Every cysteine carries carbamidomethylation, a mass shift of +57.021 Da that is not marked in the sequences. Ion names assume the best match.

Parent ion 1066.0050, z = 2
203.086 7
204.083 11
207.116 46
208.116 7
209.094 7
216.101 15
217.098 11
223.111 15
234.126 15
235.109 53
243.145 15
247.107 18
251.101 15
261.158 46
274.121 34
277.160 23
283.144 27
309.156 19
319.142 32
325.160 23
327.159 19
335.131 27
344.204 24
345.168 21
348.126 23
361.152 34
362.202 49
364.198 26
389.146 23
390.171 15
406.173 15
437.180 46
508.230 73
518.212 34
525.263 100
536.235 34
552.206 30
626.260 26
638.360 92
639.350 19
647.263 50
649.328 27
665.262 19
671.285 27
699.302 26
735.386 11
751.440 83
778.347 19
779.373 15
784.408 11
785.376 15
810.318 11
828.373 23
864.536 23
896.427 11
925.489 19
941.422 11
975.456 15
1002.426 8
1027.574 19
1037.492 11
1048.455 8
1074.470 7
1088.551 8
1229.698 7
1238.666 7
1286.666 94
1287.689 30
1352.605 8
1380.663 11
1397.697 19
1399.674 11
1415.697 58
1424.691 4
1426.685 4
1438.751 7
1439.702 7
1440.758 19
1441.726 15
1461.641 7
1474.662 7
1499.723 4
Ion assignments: 261.158: y2+, 362.202: y3+, 525.263: y4+, 638.360: y5+, 751.440: y6+, 864.536: y7+, 1027.574: y8+, 1286.666: y11+, 1415.697: y12+, 235.109: b2+, 406.173: b4+, 243.145: y2-H2O+, 1397.697: y12-H2O+, 217.098: b2-H2O+, 274.121: b3-H2O+, 389.146: b4-NH3+, 207.116: a2+, 319.142: GNF internal
Assignment: AYGNFYEGDSYIILYTNK
ID confidence: very strong, 99%
Not ruled out: none found
Mods: none
Molecular formula: C100H139N21O31
Mass error: +0.4 ppm
Matched intensity: 41%
Cleavages seen: 11 of 17
Precursor neutral mass: 2129.995 Da
Order not shown by the fragments: A1-Y2, G3-N4, F5-Y6, G8-S10, N17-K18

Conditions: The biological source of the sample is Oncorhynchus mykiss. Conditions of this sample: material: posterior intestinal mucosa; treatment: Yersinia ruckeri biotype 2 (A7959-11) bath exposure; time: 3 days post exposure; extract: FASP tryptic digest. The digestion used trypsin. Analysis was carried out on TripleTOF 5600.